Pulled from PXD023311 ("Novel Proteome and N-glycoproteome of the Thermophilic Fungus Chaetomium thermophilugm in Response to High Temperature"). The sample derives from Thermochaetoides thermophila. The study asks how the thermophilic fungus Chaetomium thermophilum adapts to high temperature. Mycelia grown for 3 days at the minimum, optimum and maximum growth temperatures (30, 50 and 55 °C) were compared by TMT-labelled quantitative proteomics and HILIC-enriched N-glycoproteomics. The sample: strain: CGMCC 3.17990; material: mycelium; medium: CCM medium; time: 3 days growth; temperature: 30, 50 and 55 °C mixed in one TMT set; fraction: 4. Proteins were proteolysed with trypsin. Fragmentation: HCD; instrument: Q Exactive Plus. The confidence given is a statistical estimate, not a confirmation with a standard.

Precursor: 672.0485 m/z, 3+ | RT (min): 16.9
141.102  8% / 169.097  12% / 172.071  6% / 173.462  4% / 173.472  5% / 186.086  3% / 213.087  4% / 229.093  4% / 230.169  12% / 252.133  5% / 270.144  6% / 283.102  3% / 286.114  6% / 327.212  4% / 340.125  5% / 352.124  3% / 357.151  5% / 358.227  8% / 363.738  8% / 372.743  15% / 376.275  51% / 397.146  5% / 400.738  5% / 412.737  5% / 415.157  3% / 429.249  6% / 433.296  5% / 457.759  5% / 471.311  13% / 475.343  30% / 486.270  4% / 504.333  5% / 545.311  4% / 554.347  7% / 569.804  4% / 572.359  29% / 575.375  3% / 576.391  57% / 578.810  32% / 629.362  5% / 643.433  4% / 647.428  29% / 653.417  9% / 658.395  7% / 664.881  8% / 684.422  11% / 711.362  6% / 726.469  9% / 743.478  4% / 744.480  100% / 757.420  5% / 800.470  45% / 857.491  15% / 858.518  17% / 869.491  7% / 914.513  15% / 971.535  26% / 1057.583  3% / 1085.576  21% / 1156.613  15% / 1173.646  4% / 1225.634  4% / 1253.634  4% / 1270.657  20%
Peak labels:
m/z 141.102: internal PA-CO
m/z 169.097: internal PA
m/z 172.071: internal GN
m/z 186.086: internal NA
m/z 229.093: internal GGN
m/z 230.169: tag ion
m/z 252.133: internal PAT-H2O
m/z 270.144: internal PAT
m/z 286.114: internal GGGN
m/z 357.151: internal GNAN
m/z 358.227: b1
m/z 363.738: y5-H2O 2+
m/z 372.743: y5 2+
m/z 376.275: y1
m/z 471.311: b2
m/z 475.343: y2
m/z 554.347: b3-H2O
m/z 572.359: b3
m/z 576.391: y3
m/z 647.428: y4
m/z 653.417: b4-H2O
m/z 726.469: y5-H2O
m/z 744.480: y5
m/z 800.470: b5
m/z 857.491: b6
m/z 858.518: y6
m/z 914.513: b7
m/z 971.535: b8
m/z 1057.583: a9
m/z 1085.576: b9
m/z 1156.613: b10
m/z 1253.634: b11-NH3
m/z 1270.657: b11
First choice: [TMT6plex]-QLTVEGGGNANPATVK[TMT6plex]
Match confidence: 0.99
Modifications: a TMT 6/10/11-plex tag on the N-terminus and a TMT 6/10/11-plex tag on K16
Calculated monoisotopic mass: 2013.1260 Da
Precursor mass error: -1.2 ppm
Share of listed intensity explained: 77%
Bonds covered: 14 of 15
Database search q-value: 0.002
Protein match: lytic cellulose monooxygenase (C4-dehydrogenating) (CTHT_0022130, G0S408)
Location: 194-209
Organism: Chaetomium thermophilum
Measured neutral mass: 2013.124 Da
Termini: one end was not made by the enzyme
Order not shown by the fragments: V4-E5